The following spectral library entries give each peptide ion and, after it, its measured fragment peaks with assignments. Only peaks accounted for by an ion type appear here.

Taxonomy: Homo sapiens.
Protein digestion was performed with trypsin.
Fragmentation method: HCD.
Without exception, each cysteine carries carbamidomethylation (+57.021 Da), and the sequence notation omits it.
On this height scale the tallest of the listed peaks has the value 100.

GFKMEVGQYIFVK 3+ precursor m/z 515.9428
101.072	14	immonium Q
102.055	7	immonium E
120.081	98	immonium F
129.103	100	y1-H2O
130.087	35	y1-NH3
136.076	65	immonium Y
147.113	51	y1
177.103	40	a2
186.087	23	int. GQ
233.165	12	int. IF-CO
246.181	32	y2
249.160	24	int. YI-CO
261.090	10	int. ME
261.160	16	int. IF
277.155	23	int. YI
349.150	10	int. GQY
393.250	44	y3
424.223	17	int. YIF
446.222	14	b4-H2O
464.232	14	b4
506.335	17	y4
593.275	34	b5
669.397	24	y5
692.339	7	b6
780.425	7	y6-NH3
854.470	10	y7
Confidence: near certain, 99%

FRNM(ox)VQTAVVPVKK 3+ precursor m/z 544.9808
101.071	14	immonium Q
120.081	21	immonium F
129.102	100	y1-H2O
130.087	10	y1-NH3
147.113	14	y1
257.198	4	y2-H2O
275.209	17	y2
283.132	10	b4^2+
325.223	10	int. PVK
418.217	9	b3
471.330	46	y4
565.254	17	b4
570.397	10	y5
636.330	12	a5
664.326	12	b5
669.467	8	y6
740.504	6	y7
841.557	9	y8
Confidence: near certain, 99%

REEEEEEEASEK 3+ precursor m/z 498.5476
102.056	100	immonium E
129.103	23	y1-H2O
130.087	7	y1-NH3
147.113	26	y1
241.082	33	int. EE-H2O
258.145	15	y2-H2O
259.094	18	int. EE
276.157	5	y2
286.152	20	b2
363.190	40	y3
415.196	22	b3
434.227	45	y4
516.241	9	a4
544.238	50	b4
545.254	22	y5-H2O
563.270	38	y5
673.281	68	b5
674.299	38	y6-H2O
692.310	37	y6
774.332	7	a6
802.326	32	b6
821.354	22	y7
931.365	9	b7
Confidence: near certain, 99%